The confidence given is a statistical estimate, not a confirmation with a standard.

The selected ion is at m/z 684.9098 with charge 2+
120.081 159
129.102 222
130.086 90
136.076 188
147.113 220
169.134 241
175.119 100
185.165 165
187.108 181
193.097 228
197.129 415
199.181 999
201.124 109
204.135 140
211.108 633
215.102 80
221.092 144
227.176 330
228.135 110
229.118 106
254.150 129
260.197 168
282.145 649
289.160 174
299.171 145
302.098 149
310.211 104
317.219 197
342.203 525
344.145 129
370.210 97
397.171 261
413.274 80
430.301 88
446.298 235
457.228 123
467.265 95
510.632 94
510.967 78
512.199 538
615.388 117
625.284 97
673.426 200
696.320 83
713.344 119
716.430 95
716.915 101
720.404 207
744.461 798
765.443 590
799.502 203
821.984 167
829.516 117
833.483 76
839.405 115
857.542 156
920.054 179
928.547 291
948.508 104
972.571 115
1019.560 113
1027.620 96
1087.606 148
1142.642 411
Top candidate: LIDVEIANAILGK
Posterior probability: 0.99
Modifications: none; Chemical formula: C62H109N15O19; Theoretical neutral mass: 1367.8024 Da; Bonds covered: 9 of 12; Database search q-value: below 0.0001; Measured neutral mass: 1367.805 Da; Residues the ladder does not order: I6-A7, N8-A9
Annotation: 129.102 -> y1-H2O | 130.086 -> y1-NH3 | 147.113 -> y1 | 187.108 -> y2-NH3 | 199.181 -> a2 | 204.135 -> y2 | 227.176 -> b2 | 299.171 -> int IAN | 317.219 -> y3 | 342.203 -> b3 | 344.145 -> int DVE | 370.210 -> int IANA | 413.274 -> y4-NH3 | 430.301 -> y4 | 457.228 -> int IDVE | 615.388 -> y6 | 799.502 -> y8 | 928.547 -> y9 | 1027.620 -> y10 | 1142.642 -> y11

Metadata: The sample originates from Maribacter sp. MAR_2009_72. Sample conditions: strain: MAR_2009_72 (DSM 29384); material: cells; medium: HaHa_100V with 0.3 g/L casamino acids; treatment: galactose; dose: 2 g/L; time: harvest at OD600 0.25. enzyme=trypsin. Mass spectrometer: Q Exactive HF. Fragmentation method: HCD.